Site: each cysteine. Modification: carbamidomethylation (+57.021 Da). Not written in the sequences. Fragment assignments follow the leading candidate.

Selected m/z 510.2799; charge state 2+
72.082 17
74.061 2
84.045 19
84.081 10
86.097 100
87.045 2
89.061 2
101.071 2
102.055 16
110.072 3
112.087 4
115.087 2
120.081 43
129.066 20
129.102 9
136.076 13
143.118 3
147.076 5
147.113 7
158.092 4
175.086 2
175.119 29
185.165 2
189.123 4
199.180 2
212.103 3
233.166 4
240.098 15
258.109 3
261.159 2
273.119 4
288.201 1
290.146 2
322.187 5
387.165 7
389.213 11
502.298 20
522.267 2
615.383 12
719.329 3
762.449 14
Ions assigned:
- 72.082: imm(V)
- 84.045: imm(E-H2O)
- 86.097: imm(L/I)
- 101.071: imm(Q)
- 102.055: a1
- 112.087: imm(R-NH3)
- 120.081: imm(F)
- 158.092: y1-NH3
- 175.119: y1
- 233.166: internal-FL-CO
- 240.098: b2-H2O
- 258.109: b2
- 261.159: internal-FL
- 273.119: y2-NH3
- 290.146: y2
- 387.165: b3-H2O
- 389.213: y3
- 502.298: y4
- 615.383: y5
- 762.449: y6
Candidate sequences: {"EQFLLVDR": 0.99}
Modified residues: none
Theoretical neutral mass: 1018.5447 Da
Explained intensity: 77%
Bond coverage: 6 of 7
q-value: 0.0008
Species: Leishmania mexicana
Precursor neutral mass: 1018.545 Da

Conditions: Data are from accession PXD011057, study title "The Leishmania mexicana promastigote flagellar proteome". Material from Leishmania mexicana MHOM/GT/2001/U1103 was analysed. Recorded for this sample: run type: fraction series; time: promastigote stage; material: deflagellated cell bodies; extract: detergent-soluble (1% octylglucoside supernatant); fraction: gel slice 3. Protease for the digest: trypsin. The measurements were made on Q Exactive.